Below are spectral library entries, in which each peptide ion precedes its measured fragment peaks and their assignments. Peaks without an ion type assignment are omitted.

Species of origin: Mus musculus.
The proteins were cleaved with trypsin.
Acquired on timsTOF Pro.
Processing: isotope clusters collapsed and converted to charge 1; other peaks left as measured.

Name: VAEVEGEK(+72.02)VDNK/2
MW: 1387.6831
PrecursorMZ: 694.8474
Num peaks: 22
300.152 68 b3
376.181 48 y3
399.221 74 b4
475.255 11 y4
500.272 14 a5
528.266 65 b5
585.277 14 b6
658.343 15 y5-NH3
675.365 61 y5
714.332 15 b7
804.404 30 y6
843.414 23 y7-H2O
861.427 279 y7
914.446 33 b8
973.444 21 y8-NH3
990.474 244 y8
1013.506 36 b9
1089.540 72 y9
1218.576 102 y10
1271.611 13 y11-H2O
1289.623 48 y11
1388.686 999 prec
Confidence in the match: 90%

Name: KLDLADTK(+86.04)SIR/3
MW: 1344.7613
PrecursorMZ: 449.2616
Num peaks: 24
288.205 49 y2
295.188 57 y4++
340.187 27 b3-NH3
357.213 67 b3
375.234 999 y3
379.211 31 b7++
429.739 37 y7-H2O++
438.744 31 y7++
470.298 296 b4
513.342 48 a5
529.789 33 b9++
541.335 336 b5
571.357 59 y4-H2O
589.366 553 y4
656.362 941 b6
672.399 51 y5-H2O
690.414 294 y5
787.436 69 y6-H2O
805.444 346 y6
858.476 45 y7-H2O
876.481 57 y7
971.542 46 b8
1040.564 38 b9-H2O
1041.554 74 b9-NH3
Confidence in the match: 90%

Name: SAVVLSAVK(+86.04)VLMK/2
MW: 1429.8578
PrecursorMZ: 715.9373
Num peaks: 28
258.145 153 b3
278.158 13 y2
329.217 23 a4
339.201 12 b4-H2O
357.211 200 b4
371.228 37 internal VLSA
383.265 20 internal AVVL
399.259 31 internal VVLS
442.304 45 a5
470.297 139 b5
472.278 24 internal SAVK(+86.04)
490.302 25 y4
529.331 45 a6
539.314 22 b6-H2O
557.330 56 b6
610.359 27 b7-H2O
628.365 18 b7
704.437 204 y5
727.426 30 b8
803.506 389 y6
874.546 365 y7
941.561 43 b9
943.564 23 y8-H2O
961.576 999 y8
1056.658 12 y9-H2O
1074.657 583 y9
1155.714 29 y10-H2O
1173.728 297 y10
Confidence in the match: 90%